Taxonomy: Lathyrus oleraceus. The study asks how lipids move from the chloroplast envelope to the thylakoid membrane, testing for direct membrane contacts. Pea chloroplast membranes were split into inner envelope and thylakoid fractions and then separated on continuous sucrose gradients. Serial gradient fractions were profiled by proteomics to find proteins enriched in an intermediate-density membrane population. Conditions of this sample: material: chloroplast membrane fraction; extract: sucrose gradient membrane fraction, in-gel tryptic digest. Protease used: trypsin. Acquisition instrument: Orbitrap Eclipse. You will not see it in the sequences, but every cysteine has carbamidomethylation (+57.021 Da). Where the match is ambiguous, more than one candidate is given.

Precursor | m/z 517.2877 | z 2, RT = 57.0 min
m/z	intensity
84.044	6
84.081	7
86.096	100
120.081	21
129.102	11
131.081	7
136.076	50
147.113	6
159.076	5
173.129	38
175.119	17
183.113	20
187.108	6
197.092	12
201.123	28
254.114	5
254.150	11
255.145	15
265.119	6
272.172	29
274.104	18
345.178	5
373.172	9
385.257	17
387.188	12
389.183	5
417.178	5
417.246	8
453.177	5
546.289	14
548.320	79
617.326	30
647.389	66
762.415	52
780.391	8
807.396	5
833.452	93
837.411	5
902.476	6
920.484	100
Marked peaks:
- y1, 175.119
- y2, 272.172
- y3, 385.257
- y4, 548.320
- y5, 647.389
- y7, 833.452
- y8, 920.484
- b2, 201.123
- b4, 387.188
- y2-NH3, 255.145
- y8-H2O, 902.476
- b2-H2O, 183.113
- b3-H2O, 254.150
- a2, 173.129
- int(SA-CO), 131.081
- int(SA), 159.076
- int(SAD), 274.104
- int(SADV), 373.172
- immonium L/I, 86.096
- immonium Y, 136.076
Candidates, best first:
- ISADVYIPR, probability 0.99
Error: +0.4 ppm
Explained intensity: 76%
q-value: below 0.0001
Protein match: V-type proton ATPase catalytic subunit A (KIW84_076861, A0A9D4VYX9)
Organism: Pisum sativum
Measured neutral mass: 1032.561 Da
Order not fixed by the main ion series: A3-D4